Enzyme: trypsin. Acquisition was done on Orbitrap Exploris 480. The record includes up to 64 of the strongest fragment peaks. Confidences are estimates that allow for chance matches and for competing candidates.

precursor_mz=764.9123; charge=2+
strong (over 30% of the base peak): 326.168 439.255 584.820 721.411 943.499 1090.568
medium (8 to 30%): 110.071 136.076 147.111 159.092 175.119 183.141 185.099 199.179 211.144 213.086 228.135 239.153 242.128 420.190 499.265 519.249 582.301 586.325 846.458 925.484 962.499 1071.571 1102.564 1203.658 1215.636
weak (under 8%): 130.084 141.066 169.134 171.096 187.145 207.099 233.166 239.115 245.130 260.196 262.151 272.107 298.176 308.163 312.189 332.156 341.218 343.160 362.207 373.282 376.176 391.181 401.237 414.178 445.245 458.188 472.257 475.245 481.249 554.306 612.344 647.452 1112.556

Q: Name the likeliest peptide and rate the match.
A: DPLLFPSFIHSQK
Match confidence: very high

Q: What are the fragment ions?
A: 943.50 (y8); 326.17 (b3); 1090.57 (y9); 439.26 (b4); 213.09 (b2); 147.11 (y1); 499.27 (y4); 110.07 (imm. H); 1203.66 (y10); 582.30 (PSFIH internal); 925.48 (y8-H2O); 846.46 (y7); 211.14 (PL internal); 586.33 (b5); 130.08 (y1-NH3); 308.16 (b3-H2O); 612.34 (y5); 472.26 (y8^2); 445.25 (LFPS internal); 298.18 (a3); 245.13 (FP internal); 481.25 (y4-H2O); 362.21 (y3)

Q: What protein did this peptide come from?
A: Catalase (EOD39_12963, A0A662YRL8, Acipenser ruthenus), residues 247 to 259; the same sequence is also encoded elsewhere (other genes: 1).

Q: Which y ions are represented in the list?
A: y1, y3, y4, y5, y7, y8, y9 and y10.

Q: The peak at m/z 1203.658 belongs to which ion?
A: The peak at m/z 1203.658 comes from y10, that is, the last 10 residues (LFPSFIHSQK), charge 1+.